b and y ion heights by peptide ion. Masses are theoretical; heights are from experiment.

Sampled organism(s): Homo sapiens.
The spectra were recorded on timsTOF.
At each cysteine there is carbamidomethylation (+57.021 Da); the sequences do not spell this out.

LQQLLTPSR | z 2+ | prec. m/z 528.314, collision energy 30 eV
242.150 35 b2
359.204 67 y3
370.208 32 b3
460.251 76 y4
483.293 11 b4
573.336 54 y5
596.377 17 b5
686.420 80 y6
697.424 22 b6
814.478 100 y7
942.537 15 y8

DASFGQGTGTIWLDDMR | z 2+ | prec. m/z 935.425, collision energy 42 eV
274.103 55 b3
478.193 60 b5
536.213 81 y4
606.252 37 b6
649.297 53 y5
764.321 100 b8
821.342 39 b9
835.377 77 y6
922.390 92 b10
948.461 29 y7
1035.474 27 b11
1106.530 25 y9
1207.578 30 y10
1264.599 28 y11
1449.679 61 y13

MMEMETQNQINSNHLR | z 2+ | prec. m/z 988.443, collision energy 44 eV
392.131 100 b3
425.262 32 y3
539.305 73 y4
626.337 71 y5
652.214 60 b5
740.380 53 y6
881.320 76 b7
981.522 65 y8
1095.565 51 y9
1123.422 64 b9
1223.624 29 y10
1324.672 39 y11
1350.549 59 b11
1453.714 29 y12

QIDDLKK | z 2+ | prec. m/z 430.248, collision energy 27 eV
275.208 76 y2
357.177 53 b3
388.292 90 y3
472.204 73 b4
503.319 68 y4
618.346 100 y5
731.430 48 y6

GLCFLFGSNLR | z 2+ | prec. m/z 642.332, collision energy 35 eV
288.203 19 y2
331.143 70 b3
402.246 23 y3
478.212 18 b4
489.278 23 y4
546.299 86 y5
591.296 30 b5
693.368 100 y6
806.452 93 y7
953.520 34 y8
1113.551 17 y9

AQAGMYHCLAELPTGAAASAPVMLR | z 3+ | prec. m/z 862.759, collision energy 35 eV
271.140 42 b3
288.203 25 y2
419.243 10 y3
458.258 39 y9++
459.202 29 b5
516.723 27 b9++
552.242 36 b10++
615.365 76 y5
616.763 36 b11++
621.337 100 y13++
622.265 22 b6
673.305 36 b12++
677.879 27 y14++
686.402 19 y6
721.831 40 b13++
742.401 29 y15++
772.355 34 b14++
773.434 28 y7
800.866 35 b15++
836.385 60 b16++
844.471 42 y8
871.903 26 b17++
907.422 22 b18++
914.476 43 y18++
915.508 39 y9
950.938 16 b19++
986.545 10 y10
1032.439 21 b9
1043.567 21 y11
1103.476 12 b10
1144.614 41 y12
1150.037 25 b23++
1158.568 22 y22++
1194.087 14 y23++
1232.519 22 b11
1241.667 14 y13
1345.603 20 b12
1483.794 12 y15